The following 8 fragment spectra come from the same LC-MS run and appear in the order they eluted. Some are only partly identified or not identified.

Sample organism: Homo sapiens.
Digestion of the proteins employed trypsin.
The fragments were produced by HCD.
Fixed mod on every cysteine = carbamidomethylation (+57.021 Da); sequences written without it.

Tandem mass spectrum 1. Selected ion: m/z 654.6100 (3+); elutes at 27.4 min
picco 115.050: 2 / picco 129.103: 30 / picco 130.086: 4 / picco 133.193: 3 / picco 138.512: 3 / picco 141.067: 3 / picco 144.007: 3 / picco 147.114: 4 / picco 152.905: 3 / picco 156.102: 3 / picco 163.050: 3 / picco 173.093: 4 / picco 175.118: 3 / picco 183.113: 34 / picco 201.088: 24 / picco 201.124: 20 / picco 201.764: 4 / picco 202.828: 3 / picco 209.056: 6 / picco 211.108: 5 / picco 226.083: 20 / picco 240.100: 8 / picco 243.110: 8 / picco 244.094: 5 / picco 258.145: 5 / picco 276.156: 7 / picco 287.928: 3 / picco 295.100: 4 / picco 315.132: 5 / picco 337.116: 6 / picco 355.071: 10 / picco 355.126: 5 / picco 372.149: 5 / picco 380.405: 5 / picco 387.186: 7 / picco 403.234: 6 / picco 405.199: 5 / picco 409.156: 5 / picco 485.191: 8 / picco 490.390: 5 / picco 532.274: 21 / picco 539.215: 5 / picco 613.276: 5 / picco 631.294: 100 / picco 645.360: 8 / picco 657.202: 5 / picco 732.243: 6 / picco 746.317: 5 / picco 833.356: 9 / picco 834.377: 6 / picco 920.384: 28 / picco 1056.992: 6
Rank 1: EVAEN[Deamidated]QQNQSSDPEEEK [speculative]; or EVAENQQN[Deamidated]QSSDPEEEK [speculative]; or EVAENQQ[Deamidated]NQSSDPEEEK [speculative]; or EVAENQ[Deamidated]QNQSSDPEEEK [speculative]
Positional isomers that this scan does not fully resolve.
Fragment matches (best match):
picco 115.050: 2 = unassigned / picco 129.103: 30 = y1-H2O / picco 130.086: 4 = y1-NH3 / picco 133.193: 3 = unassigned / picco 138.512: 3 = unassigned / picco 141.067: 3 = unassigned / picco 144.007: 3 = unassigned / picco 147.114: 4 = y1 / picco 152.905: 3 = unassigned / picco 156.102: 3 = unassigned / picco 163.050: 3 = unassigned / picco 173.093: 4 = int AE-CO / picco 175.118: 3 = unassigned / picco 183.113: 34 = unassigned / picco 201.088: 24 = int AE / picco 201.124: 20 = a2 / picco 201.764: 4 = unassigned / picco 202.828: 3 = unassigned / picco 209.056: 6 = unassigned / picco 211.108: 5 = b2-H2O / picco 226.083: 20 = unassigned / picco 240.100: 8 = unassigned / picco 243.110: 8 = int QN / picco 244.094: 5 = int N[Deamidated]Q / picco 258.145: 5 = y2-H2O / picco 276.156: 7 = y2 / picco 287.928: 3 = unassigned / picco 295.100: 4 = unassigned / picco 315.132: 5 = unassigned / picco 337.116: 6 = unassigned / picco 355.071: 10 = unassigned / picco 355.126: 5 = unassigned / picco 372.149: 5 = int N[Deamidated]QQ / picco 380.405: 5 = unassigned / picco 387.186: 7 = y3-H2O / picco 403.234: 6 = unassigned / picco 405.199: 5 = y3 / picco 409.156: 5 = unassigned / picco 485.191: 8 = int PEEE / picco 490.390: 5 = unassigned / picco 532.274: 21 = unassigned / picco 539.215: 5 = unassigned / picco 613.276: 5 = y5-H2O / picco 631.294: 100 = y5 / picco 645.360: 8 = unassigned / picco 657.202: 5 = unassigned / picco 732.243: 6 = unassigned / picco 746.317: 5 = y6 / picco 833.356: 9 = y7 / picco 834.377: 6 = unassigned / picco 920.384: 28 = y8 / picco 1056.992: 6 = unassigned

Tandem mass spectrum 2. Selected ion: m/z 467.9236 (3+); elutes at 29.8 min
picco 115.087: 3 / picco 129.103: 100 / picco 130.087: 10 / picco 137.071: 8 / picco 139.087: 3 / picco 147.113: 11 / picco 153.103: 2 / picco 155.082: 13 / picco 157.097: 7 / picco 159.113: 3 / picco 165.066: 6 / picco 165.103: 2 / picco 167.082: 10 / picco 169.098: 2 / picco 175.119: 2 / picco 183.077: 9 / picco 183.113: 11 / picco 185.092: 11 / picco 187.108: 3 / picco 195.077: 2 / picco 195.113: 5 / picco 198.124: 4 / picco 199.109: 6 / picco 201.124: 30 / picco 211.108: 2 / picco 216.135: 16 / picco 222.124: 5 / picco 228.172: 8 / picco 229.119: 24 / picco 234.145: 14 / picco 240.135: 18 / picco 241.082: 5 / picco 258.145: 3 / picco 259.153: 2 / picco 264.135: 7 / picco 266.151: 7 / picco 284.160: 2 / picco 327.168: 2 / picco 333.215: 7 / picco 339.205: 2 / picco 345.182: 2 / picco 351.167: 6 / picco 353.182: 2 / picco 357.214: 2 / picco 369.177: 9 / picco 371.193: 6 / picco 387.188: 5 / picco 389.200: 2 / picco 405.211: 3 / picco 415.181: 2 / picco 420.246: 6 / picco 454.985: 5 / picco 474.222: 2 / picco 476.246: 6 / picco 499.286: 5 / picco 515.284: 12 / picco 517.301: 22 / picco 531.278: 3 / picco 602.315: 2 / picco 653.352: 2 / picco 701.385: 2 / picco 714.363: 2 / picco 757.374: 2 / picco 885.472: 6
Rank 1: PSVSKEEKPSVSK [good]
PTMs: none
Elemental formula: C60H104N16O22
Explained intensity: 55%
Cleavages seen: 10 of 12
Stretches of unproven order: P1-S2
Fragment matches:
picco 115.087: 3 = unassigned / picco 129.103: 100 = y1-H2O / picco 130.087: 10 = y1-NH3 / picco 137.071: 8 = unassigned / picco 139.087: 3 = unassigned / picco 147.113: 11 = y1 / picco 153.103: 2 = unassigned / picco 155.082: 13 = unassigned / picco 157.097: 7 = a2 / picco 159.113: 3 = unassigned / picco 165.066: 6 = unassigned / picco 165.103: 2 = unassigned / picco 167.082: 10 = b2-H2O / picco 169.098: 2 = unassigned / picco 175.119: 2 = unassigned / picco 183.077: 9 = unassigned / picco 183.113: 11 = unassigned / picco 185.092: 11 = b2 / picco 187.108: 3 = unassigned / picco 195.077: 2 = unassigned / picco 195.113: 5 = unassigned / picco 198.124: 4 = unassigned / picco 199.109: 6 = unassigned / picco 201.124: 30 = unassigned / picco 211.108: 2 = unassigned / picco 216.135: 16 = y2-H2O / picco 222.124: 5 = unassigned / picco 228.172: 8 = unassigned / picco 229.119: 24 = unassigned / picco 234.145: 14 = y2 / picco 240.135: 18 = unassigned / picco 241.082: 5 = unassigned / picco 258.145: 3 = unassigned / picco 259.153: 2 = y5++ / picco 264.135: 7 = unassigned / picco 266.151: 7 = b3-H2O / picco 284.160: 2 = b3 / picco 327.168: 2 = unassigned / picco 333.215: 7 = y3 / picco 339.205: 2 = unassigned / picco 345.182: 2 = unassigned / picco 351.167: 6 = unassigned / picco 353.182: 2 = b4-H2O / picco 357.214: 2 = unassigned / picco 369.177: 9 = int KEE-H2O / picco 371.193: 6 = b4 / picco 387.188: 5 = int KEE / picco 389.200: 2 = unassigned / picco 405.211: 3 = unassigned / picco 415.181: 2 = unassigned / picco 420.246: 6 = y4 / picco 454.985: 5 = unassigned / picco 474.222: 2 = int SKEE / picco 476.246: 6 = unassigned / picco 499.286: 5 = b5 / picco 515.284: 12 = int KEEK / picco 517.301: 22 = y5 / picco 531.278: 3 = unassigned / picco 602.315: 2 = unassigned / picco 653.352: 2 = unassigned / picco 701.385: 2 = prec++ / picco 714.363: 2 = unassigned / picco 757.374: 2 = b7 / picco 885.472: 6 = b8

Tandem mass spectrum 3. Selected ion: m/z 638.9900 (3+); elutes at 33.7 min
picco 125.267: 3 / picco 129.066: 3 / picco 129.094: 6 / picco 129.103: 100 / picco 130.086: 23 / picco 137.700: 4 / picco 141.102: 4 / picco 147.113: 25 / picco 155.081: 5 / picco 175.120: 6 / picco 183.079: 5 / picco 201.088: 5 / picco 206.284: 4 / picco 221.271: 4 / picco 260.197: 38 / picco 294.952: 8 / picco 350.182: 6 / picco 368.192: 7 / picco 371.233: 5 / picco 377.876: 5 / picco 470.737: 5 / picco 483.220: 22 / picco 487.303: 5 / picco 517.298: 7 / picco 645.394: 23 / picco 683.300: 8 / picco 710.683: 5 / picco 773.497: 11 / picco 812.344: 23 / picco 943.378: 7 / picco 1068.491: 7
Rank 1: [Gln->pyro-Glu]-QAKGDAEEMAQKKQEIK [firm]
PTMs: cyclisation to pyroglutamate on the N-terminus
Elemental formula: C80H135N23O29S
Explained intensity: 82%
Cleavages seen: 11 of 16
Stretches of unproven order: Q1-A2, K3-G4, A6-E7, A10-Q11, Q14-E15
Fragment matches:
picco 125.267: 3 = unassigned / picco 129.066: 3 = unassigned / picco 129.094: 6 = unassigned / picco 129.103: 100 = y1-H2O / picco 130.086: 23 = y1-NH3 / picco 137.700: 4 = unassigned / picco 141.102: 4 = unassigned / picco 147.113: 25 = y1 / picco 155.081: 5 = a2 / picco 175.120: 6 = unassigned / picco 183.079: 5 = b2 / picco 201.088: 5 = int AE / picco 206.284: 4 = unassigned / picco 221.271: 4 = unassigned / picco 260.197: 38 = y2 / picco 294.952: 8 = unassigned / picco 350.182: 6 = b4-H2O / picco 368.192: 7 = b4 / picco 371.233: 5 = y3-H2O / picco 377.876: 5 = unassigned / picco 470.737: 5 = unassigned / picco 483.220: 22 = b5 / picco 487.303: 5 = unassigned / picco 517.298: 7 = y4 / picco 645.394: 23 = y5 / picco 683.300: 8 = b7 / picco 710.683: 5 = unassigned / picco 773.497: 11 = y6 / picco 812.344: 23 = b8 / picco 943.378: 7 = b9 / picco 1068.491: 7 = unassigned

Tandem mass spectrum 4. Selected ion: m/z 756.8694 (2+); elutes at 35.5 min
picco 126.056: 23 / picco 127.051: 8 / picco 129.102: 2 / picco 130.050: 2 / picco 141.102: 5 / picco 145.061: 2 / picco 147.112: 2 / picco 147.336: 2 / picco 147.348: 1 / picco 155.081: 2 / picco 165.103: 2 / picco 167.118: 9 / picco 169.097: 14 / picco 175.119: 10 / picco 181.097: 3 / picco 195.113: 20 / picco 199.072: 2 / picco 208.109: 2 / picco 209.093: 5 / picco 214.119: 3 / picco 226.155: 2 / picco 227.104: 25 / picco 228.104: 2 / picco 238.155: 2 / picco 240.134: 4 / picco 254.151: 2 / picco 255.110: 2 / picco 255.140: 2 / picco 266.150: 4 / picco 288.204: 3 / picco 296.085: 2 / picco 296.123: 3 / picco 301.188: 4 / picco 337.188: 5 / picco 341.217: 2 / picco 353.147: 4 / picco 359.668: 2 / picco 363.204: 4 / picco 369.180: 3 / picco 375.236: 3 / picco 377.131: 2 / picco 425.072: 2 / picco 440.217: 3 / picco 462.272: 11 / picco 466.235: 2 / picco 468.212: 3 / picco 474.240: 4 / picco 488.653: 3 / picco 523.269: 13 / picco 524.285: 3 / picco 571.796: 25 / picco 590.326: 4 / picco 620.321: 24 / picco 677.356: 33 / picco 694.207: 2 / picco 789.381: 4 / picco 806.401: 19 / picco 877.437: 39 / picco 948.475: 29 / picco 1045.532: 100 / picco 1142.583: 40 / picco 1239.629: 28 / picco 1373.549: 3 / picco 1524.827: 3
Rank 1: GSQ[Deamidated]PPPAAESQSSLR [good]; or GSQPPPAAESQSSLR as its M+1 isotope [speculative]
Deamidation and a 13C precursor both add about 1 Da.
PTMs: deamidation on Q3
Elemental formula: C62H101N19O25
Explained intensity: 84%
Cleavages seen: 13 of 14
Stretches of unproven order: G1-S2
Fragment matches (best match):
picco 126.056: 23 = unassigned / picco 127.051: 8 = b2-H2O / picco 129.102: 2 = unassigned / picco 130.050: 2 = unassigned / picco 141.102: 5 = int PA-CO / picco 145.061: 2 = b2 / picco 147.112: 2 = unassigned / picco 147.336: 2 = unassigned / picco 147.348: 1 = unassigned / picco 155.081: 2 = unassigned / picco 165.103: 2 = unassigned / picco 167.118: 9 = int PP-CO / picco 169.097: 14 = int PA / picco 175.119: 10 = y1 / picco 181.097: 3 = unassigned / picco 195.113: 20 = int PP / picco 199.072: 2 = unassigned / picco 208.109: 2 = unassigned / picco 209.093: 5 = unassigned / picco 214.119: 3 = unassigned / picco 226.155: 2 = unassigned / picco 227.104: 25 = int Q[Deamidated]P / picco 228.104: 2 = unassigned / picco 238.155: 2 = unassigned / picco 240.134: 4 = int PAA / picco 254.151: 2 = unassigned / picco 255.110: 2 = unassigned / picco 255.140: 2 = unassigned / picco 266.150: 4 = int PPA / picco 288.204: 3 = y2 / picco 296.085: 2 = unassigned / picco 296.123: 3 = unassigned / picco 301.188: 4 = unassigned / picco 337.188: 5 = int PPAA / picco 341.217: 2 = unassigned / picco 353.147: 4 = b4-H2O / picco 359.668: 2 = unassigned / picco 363.204: 4 = int PPPA / picco 369.180: 3 = int PAAE / picco 375.236: 3 = y3 / picco 377.131: 2 = unassigned / picco 425.072: 2 = unassigned / picco 440.217: 3 = a5 / picco 462.272: 11 = y4 / picco 466.235: 2 = y9-NH3++ / picco 468.212: 3 = b5 / picco 474.240: 4 = unassigned / picco 488.653: 3 = unassigned / picco 523.269: 13 = y10++ / picco 524.285: 3 = unassigned / picco 571.796: 25 = y11++ / picco 590.326: 4 = y5 / picco 620.321: 24 = y12++ / picco 677.356: 33 = y6 / picco 694.207: 2 = unassigned / picco 789.381: 4 = y7-NH3 / picco 806.401: 19 = y7 / picco 877.437: 39 = y8 / picco 948.475: 29 = y9 / picco 1045.532: 100 = y10 / picco 1142.583: 40 = y11 / picco 1239.629: 28 = y12 / picco 1373.549: 3 = unassigned / picco 1524.827: 3 = unassigned

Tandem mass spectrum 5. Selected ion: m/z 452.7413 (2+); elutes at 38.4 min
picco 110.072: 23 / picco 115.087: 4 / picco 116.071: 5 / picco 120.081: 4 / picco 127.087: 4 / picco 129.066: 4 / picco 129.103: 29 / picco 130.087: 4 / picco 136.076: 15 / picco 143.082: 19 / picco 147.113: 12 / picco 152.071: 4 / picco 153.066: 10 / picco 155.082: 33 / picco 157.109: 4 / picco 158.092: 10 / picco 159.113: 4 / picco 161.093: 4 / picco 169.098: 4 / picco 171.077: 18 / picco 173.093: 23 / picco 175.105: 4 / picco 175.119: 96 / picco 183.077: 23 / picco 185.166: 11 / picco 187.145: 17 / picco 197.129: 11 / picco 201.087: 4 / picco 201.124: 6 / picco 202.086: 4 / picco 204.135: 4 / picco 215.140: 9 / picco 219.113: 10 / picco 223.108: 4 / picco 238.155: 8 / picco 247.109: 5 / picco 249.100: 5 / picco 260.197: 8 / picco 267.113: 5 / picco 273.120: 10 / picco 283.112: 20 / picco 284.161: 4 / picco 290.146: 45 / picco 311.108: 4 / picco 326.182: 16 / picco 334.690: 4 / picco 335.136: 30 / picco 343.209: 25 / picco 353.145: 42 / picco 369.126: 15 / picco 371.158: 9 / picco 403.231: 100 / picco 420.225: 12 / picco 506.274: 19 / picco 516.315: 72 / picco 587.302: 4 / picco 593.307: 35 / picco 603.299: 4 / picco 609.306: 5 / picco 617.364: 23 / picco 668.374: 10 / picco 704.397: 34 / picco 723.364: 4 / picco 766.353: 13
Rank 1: Q[Deamidated]ASTLIDR [firm]
PTMs: deamidation on Q1
Elemental formula: C37H65N11O15
Explained intensity: 48%
Cleavages seen: 6 of 7
Stretches of unproven order: Q1-A2
Fragment matches:
picco 110.072: 23 = unassigned / picco 115.087: 4 = unassigned / picco 116.071: 5 = unassigned / picco 120.081: 4 = unassigned / picco 127.087: 4 = unassigned / picco 129.066: 4 = unassigned / picco 129.103: 29 = unassigned / picco 130.087: 4 = unassigned / picco 136.076: 15 = unassigned / picco 143.082: 19 = unassigned / picco 147.113: 12 = unassigned / picco 152.071: 4 = unassigned / picco 153.066: 10 = unassigned / picco 155.082: 33 = unassigned / picco 157.109: 4 = y1-H2O / picco 158.092: 10 = y1-NH3 / picco 159.113: 4 = unassigned / picco 161.093: 4 = unassigned / picco 169.098: 4 = unassigned / picco 171.077: 18 = unassigned / picco 173.093: 23 = a2 / picco 175.105: 4 = unassigned / picco 175.119: 96 = y1 / picco 183.077: 23 = b2-H2O / picco 185.166: 11 = unassigned / picco 187.145: 17 = int TL-CO / picco 197.129: 11 = int TL-H2O / picco 201.087: 4 = b2 / picco 201.124: 6 = unassigned / picco 202.086: 4 = unassigned / picco 204.135: 4 = unassigned / picco 215.140: 9 = int TL / picco 219.113: 10 = unassigned / picco 223.108: 4 = unassigned / picco 238.155: 8 = unassigned / picco 247.109: 5 = unassigned / picco 249.100: 5 = unassigned / picco 260.197: 8 = unassigned / picco 267.113: 5 = unassigned / picco 273.120: 10 = y2-NH3 / picco 283.112: 20 = unassigned / picco 284.161: 4 = unassigned / picco 290.146: 45 = y2 / picco 311.108: 4 = unassigned / picco 326.182: 16 = unassigned / picco 334.690: 4 = unassigned / picco 335.136: 30 = unassigned / picco 343.209: 25 = unassigned / picco 353.145: 42 = unassigned / picco 369.126: 15 = unassigned / picco 371.158: 9 = b4-H2O / picco 403.231: 100 = y3 / picco 420.225: 12 = unassigned / picco 506.274: 19 = unassigned / picco 516.315: 72 = y4 / picco 587.302: 4 = unassigned / picco 593.307: 35 = unassigned / picco 603.299: 4 = unassigned / picco 609.306: 5 = unassigned / picco 617.364: 23 = y5 / picco 668.374: 10 = unassigned / picco 704.397: 34 = y6 / picco 723.364: 4 = unassigned / picco 766.353: 13 = unassigned

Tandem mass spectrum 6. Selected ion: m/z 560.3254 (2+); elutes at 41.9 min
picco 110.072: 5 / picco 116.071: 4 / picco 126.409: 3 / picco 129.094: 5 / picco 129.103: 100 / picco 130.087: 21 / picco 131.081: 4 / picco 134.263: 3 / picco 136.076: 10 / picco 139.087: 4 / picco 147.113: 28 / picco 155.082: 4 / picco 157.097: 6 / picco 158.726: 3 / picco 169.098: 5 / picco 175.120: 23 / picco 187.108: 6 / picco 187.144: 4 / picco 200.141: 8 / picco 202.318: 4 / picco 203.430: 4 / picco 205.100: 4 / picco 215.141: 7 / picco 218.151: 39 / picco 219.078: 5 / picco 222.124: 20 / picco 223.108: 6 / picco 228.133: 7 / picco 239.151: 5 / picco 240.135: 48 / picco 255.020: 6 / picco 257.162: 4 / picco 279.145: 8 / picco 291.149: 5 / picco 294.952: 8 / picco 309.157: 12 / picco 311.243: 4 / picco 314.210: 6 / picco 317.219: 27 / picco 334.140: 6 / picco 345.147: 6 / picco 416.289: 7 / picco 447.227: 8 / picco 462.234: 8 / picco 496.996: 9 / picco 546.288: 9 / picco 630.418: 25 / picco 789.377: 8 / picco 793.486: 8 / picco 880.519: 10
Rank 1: [Gln->pyro-Glu]-QKSYTLVVAK [firm]
PTMs: cyclisation to pyroglutamate on the N-terminus
Elemental formula: C52H86N12O15
Explained intensity: 67%
Cleavages seen: 7 of 9
Stretches of unproven order: Q1-K2, T5-L6
Fragment matches:
picco 110.072: 5 = unassigned / picco 116.071: 4 = unassigned / picco 126.409: 3 = unassigned / picco 129.094: 5 = unassigned / picco 129.103: 100 = y1-H2O / picco 130.087: 21 = y1-NH3 / picco 131.081: 4 = unassigned / picco 134.263: 3 = unassigned / picco 136.076: 10 = immonium Y / picco 139.087: 4 = unassigned / picco 147.113: 28 = y1 / picco 155.082: 4 = unassigned / picco 157.097: 6 = unassigned / picco 158.726: 3 = unassigned / picco 169.098: 5 = unassigned / picco 175.120: 23 = unassigned / picco 187.108: 6 = unassigned / picco 187.144: 4 = int TL-CO / picco 200.141: 8 = y2-H2O / picco 202.318: 4 = unassigned / picco 203.430: 4 = unassigned / picco 205.100: 4 = unassigned / picco 215.141: 7 = int TL / picco 218.151: 39 = y2 / picco 219.078: 5 = unassigned / picco 222.124: 20 = b2-H2O / picco 223.108: 6 = b2-NH3 / picco 228.133: 7 = unassigned / picco 239.151: 5 = unassigned / picco 240.135: 48 = b2 / picco 255.020: 6 = unassigned / picco 257.162: 4 = unassigned / picco 279.145: 8 = unassigned / picco 291.149: 5 = unassigned / picco 294.952: 8 = unassigned / picco 309.157: 12 = b3-H2O / picco 311.243: 4 = unassigned / picco 314.210: 6 = int TLV / picco 317.219: 27 = y3 / picco 334.140: 6 = unassigned / picco 345.147: 6 = unassigned / picco 416.289: 7 = y4 / picco 447.227: 8 = unassigned / picco 462.234: 8 = unassigned / picco 496.996: 9 = unassigned / picco 546.288: 9 = unassigned / picco 630.418: 25 = y6 / picco 789.377: 8 = unassigned / picco 793.486: 8 = y7 / picco 880.519: 10 = y8

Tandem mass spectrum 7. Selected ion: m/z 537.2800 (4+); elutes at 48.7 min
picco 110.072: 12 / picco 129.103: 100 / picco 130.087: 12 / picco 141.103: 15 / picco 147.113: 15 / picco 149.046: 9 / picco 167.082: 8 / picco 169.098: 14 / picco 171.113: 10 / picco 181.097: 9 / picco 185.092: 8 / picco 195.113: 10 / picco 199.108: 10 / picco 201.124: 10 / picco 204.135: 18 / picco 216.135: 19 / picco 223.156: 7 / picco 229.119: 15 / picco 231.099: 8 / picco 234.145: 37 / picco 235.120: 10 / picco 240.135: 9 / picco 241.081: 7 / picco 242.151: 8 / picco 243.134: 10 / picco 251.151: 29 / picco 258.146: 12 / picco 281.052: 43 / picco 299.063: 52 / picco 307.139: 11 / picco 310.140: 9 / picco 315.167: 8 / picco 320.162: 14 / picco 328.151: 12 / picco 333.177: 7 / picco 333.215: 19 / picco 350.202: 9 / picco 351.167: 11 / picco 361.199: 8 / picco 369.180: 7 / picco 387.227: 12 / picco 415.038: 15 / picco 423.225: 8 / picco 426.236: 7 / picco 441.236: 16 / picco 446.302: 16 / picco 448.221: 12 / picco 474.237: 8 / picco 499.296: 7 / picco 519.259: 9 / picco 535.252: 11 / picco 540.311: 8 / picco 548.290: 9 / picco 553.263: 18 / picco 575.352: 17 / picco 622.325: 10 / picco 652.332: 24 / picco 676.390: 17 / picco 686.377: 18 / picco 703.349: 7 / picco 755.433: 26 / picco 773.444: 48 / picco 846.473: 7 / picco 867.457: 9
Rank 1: EEKPSVSKVEMQ[Deamidated]PTELVSK [fair]; or EEKPSVSKVEMQPTELVSK as its M+1 isotope [speculative]
Deamidation and a 13C precursor both add about 1 Da.
Fragment matches (best match):
picco 110.072: 12 = unassigned / picco 129.103: 100 = y1-H2O / picco 130.087: 12 = y1-NH3 / picco 141.103: 15 = unassigned / picco 147.113: 15 = y1 / picco 149.046: 9 = unassigned / picco 167.082: 8 = unassigned / picco 169.098: 14 = unassigned / picco 171.113: 10 = unassigned / picco 181.097: 9 = unassigned / picco 185.092: 8 = b3-H2O++ / picco 195.113: 10 = unassigned / picco 199.108: 10 = unassigned / picco 201.124: 10 = unassigned / picco 204.135: 18 = unassigned / picco 216.135: 19 = y2-H2O / picco 223.156: 7 = unassigned / picco 229.119: 15 = unassigned / picco 231.099: 8 = a2 / picco 234.145: 37 = y2 / picco 235.120: 10 = unassigned / picco 240.135: 9 = unassigned / picco 241.081: 7 = b2-H2O / picco 242.151: 8 = unassigned / picco 243.134: 10 = unassigned / picco 251.151: 29 = unassigned / picco 258.146: 12 = unassigned / picco 281.052: 43 = unassigned / picco 299.063: 52 = unassigned / picco 307.139: 11 = unassigned / picco 310.140: 9 = int Q[Deamidated]PT-H2O / picco 315.167: 8 = unassigned / picco 320.162: 14 = unassigned / picco 328.151: 12 = int Q[Deamidated]PT / picco 333.177: 7 = unassigned / picco 333.215: 19 = y3 / picco 350.202: 9 = unassigned / picco 351.167: 11 = unassigned / picco 361.199: 8 = unassigned / picco 369.180: 7 = b3-H2O / picco 387.227: 12 = y7++ / picco 415.038: 15 = unassigned / picco 423.225: 8 = unassigned / picco 426.236: 7 = unassigned / picco 441.236: 16 = int PTEL / picco 446.302: 16 = y4 / picco 448.221: 12 = unassigned / picco 474.237: 8 = unassigned / picco 499.296: 7 = unassigned / picco 519.259: 9 = unassigned / picco 535.252: 11 = unassigned / picco 540.311: 8 = unassigned / picco 548.290: 9 = b10-H2O++ / picco 553.263: 18 = b5-H2O / picco 575.352: 17 = unassigned / picco 622.325: 10 = unassigned / picco 652.332: 24 = b6-H2O / picco 676.390: 17 = y6 / picco 686.377: 18 = unassigned / picco 703.349: 7 = unassigned / picco 755.433: 26 = y7-H2O / picco 773.444: 48 = y7 / picco 846.473: 7 = unassigned / picco 867.457: 9 = b8-H2O

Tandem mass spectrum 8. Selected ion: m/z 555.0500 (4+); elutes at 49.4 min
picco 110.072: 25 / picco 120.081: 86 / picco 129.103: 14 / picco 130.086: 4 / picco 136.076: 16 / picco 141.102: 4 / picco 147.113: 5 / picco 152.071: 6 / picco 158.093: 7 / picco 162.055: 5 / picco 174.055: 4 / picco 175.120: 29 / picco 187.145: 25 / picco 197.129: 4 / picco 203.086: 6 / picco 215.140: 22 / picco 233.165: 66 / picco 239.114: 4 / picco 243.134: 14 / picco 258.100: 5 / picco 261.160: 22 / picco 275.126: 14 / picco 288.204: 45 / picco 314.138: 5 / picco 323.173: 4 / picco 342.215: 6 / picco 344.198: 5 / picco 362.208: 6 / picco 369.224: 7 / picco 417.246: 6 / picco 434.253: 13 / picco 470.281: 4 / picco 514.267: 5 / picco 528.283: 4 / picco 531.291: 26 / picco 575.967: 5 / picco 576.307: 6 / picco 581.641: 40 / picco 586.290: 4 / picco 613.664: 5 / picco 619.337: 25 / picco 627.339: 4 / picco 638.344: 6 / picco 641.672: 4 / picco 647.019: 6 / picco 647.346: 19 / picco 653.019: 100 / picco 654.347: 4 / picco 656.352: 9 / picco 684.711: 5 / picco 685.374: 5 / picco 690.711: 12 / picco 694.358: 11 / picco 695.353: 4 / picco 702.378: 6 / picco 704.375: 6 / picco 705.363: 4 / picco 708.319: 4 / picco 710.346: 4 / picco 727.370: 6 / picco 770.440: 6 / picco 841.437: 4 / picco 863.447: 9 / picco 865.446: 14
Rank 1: FLTLGSKFRYSGRTQAQTR [good]
PTMs: none
Elemental formula: C98H157N31O28
Explained intensity: 57%
Cleavages seen: 7 of 18
Stretches of unproven order: L4-S6, K7-R13, T14-Q15, A16-T18
Fragment matches:
picco 110.072: 25 = unassigned / picco 120.081: 86 = immonium F / picco 129.103: 14 = unassigned / picco 130.086: 4 = unassigned / picco 136.076: 16 = immonium Y / picco 141.102: 4 = unassigned / picco 147.113: 5 = unassigned / picco 152.071: 6 = unassigned / picco 158.093: 7 = y1-NH3 / picco 162.055: 5 = unassigned / picco 174.055: 4 = unassigned / picco 175.120: 29 = y1 / picco 187.145: 25 = int LT-CO / picco 197.129: 4 = int LT-H2O / picco 203.086: 6 = unassigned / picco 215.140: 22 = int LT / picco 233.165: 66 = a2 / picco 239.114: 4 = unassigned / picco 243.134: 14 = unassigned / picco 258.100: 5 = unassigned / picco 261.160: 22 = b2 / picco 275.126: 14 = unassigned / picco 288.204: 45 = unassigned / picco 314.138: 5 = unassigned / picco 323.173: 4 = unassigned / picco 342.215: 6 = unassigned / picco 344.198: 5 = b3-H2O / picco 362.208: 6 = b3 / picco 369.224: 7 = unassigned / picco 417.246: 6 = unassigned / picco 434.253: 13 = unassigned / picco 470.281: 4 = unassigned / picco 514.267: 5 = unassigned / picco 528.283: 4 = unassigned / picco 531.291: 26 = unassigned / picco 575.967: 5 = unassigned / picco 576.307: 6 = unassigned / picco 581.641: 40 = b15+++ / picco 586.290: 4 = y5-NH3 / picco 613.664: 5 = unassigned / picco 619.337: 25 = b6 / picco 627.339: 4 = unassigned / picco 638.344: 6 = unassigned / picco 641.672: 4 = unassigned / picco 647.019: 6 = unassigned / picco 647.346: 19 = unassigned / picco 653.019: 100 = y17+++ / picco 654.347: 4 = unassigned / picco 656.352: 9 = unassigned / picco 684.711: 5 = unassigned / picco 685.374: 5 = unassigned / picco 690.711: 12 = y18+++ / picco 694.358: 11 = unassigned / picco 695.353: 4 = unassigned / picco 702.378: 6 = unassigned / picco 704.375: 6 = y6 / picco 705.363: 4 = unassigned / picco 708.319: 4 = unassigned / picco 710.346: 4 = unassigned / picco 727.370: 6 = y12-NH3++ / picco 770.440: 6 = unassigned / picco 841.437: 4 = unassigned / picco 863.447: 9 = b15-NH3++ / picco 865.446: 14 = unassigned